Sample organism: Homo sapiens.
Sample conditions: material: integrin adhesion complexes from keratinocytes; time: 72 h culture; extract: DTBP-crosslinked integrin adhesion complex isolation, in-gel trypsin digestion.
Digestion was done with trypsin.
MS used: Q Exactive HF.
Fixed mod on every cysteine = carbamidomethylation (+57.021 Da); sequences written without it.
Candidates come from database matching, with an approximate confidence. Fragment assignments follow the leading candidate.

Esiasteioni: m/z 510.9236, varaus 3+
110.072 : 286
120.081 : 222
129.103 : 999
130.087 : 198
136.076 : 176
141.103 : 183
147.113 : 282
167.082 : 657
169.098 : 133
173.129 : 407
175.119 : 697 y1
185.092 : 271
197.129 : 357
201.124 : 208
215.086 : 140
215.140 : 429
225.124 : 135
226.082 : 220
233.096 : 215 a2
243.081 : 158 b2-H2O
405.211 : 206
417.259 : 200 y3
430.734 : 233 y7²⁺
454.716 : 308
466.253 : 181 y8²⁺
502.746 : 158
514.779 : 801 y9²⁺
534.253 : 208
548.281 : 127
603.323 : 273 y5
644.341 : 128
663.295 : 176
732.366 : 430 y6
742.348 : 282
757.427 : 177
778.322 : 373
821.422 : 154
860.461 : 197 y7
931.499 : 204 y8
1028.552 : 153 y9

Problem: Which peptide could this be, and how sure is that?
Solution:
1. EMELPAKEADKNR (confidence 99%)